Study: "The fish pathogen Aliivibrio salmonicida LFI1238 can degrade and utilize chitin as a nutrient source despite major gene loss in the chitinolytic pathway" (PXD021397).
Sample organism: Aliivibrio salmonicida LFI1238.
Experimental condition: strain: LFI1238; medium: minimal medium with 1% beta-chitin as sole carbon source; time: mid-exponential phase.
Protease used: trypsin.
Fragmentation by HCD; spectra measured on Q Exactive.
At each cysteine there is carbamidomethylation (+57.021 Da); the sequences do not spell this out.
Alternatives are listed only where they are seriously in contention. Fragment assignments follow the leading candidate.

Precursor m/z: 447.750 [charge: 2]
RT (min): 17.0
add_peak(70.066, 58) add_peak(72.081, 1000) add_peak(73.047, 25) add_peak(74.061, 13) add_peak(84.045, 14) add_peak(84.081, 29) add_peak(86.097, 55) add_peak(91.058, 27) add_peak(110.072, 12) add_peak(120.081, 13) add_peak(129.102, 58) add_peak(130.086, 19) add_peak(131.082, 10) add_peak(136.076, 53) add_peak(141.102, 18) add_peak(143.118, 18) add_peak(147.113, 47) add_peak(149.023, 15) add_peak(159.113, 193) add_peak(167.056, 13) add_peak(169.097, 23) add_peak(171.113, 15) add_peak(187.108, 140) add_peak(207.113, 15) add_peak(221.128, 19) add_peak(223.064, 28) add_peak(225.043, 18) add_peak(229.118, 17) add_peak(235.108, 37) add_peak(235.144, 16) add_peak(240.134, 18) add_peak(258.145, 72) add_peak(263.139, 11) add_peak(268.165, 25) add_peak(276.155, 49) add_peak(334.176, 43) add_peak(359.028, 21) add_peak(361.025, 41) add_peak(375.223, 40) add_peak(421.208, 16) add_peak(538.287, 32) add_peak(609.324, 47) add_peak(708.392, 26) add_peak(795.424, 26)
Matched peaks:
y1: 147.113
y2: 276.155
y3: 375.223
y4: 538.287
y5: 609.324
y6: 708.392
y7: 795.424
b2: 187.108
y1-18: 129.102
y1-17: 130.086
y2-18: 258.145
b2-18: 169.097
b3-18: 268.165
a2: 159.113
int VA-28: 143.118
int VA: 171.113
int AY-28: 207.113
int VE: 229.118
int AY: 235.108
int YV-28: 235.144
int YV: 263.139
int VAY: 334.176
int SVAY: 421.208
imm(V): 72.081
imm(E-18): 84.045
imm(K-17): 84.081
imm(Y): 136.076
Sequences that fit:
* VSVAYVEK, probability 0.99
Molecular formula: C41H67N9O13; Calculated mass: 893.4858 Da; Share of listed intensity explained: 84%; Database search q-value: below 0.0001; Organism: Aliivibrio salmonicida; Measured neutral mass: 893.485 Da; Residues whose order the peaks leave open: none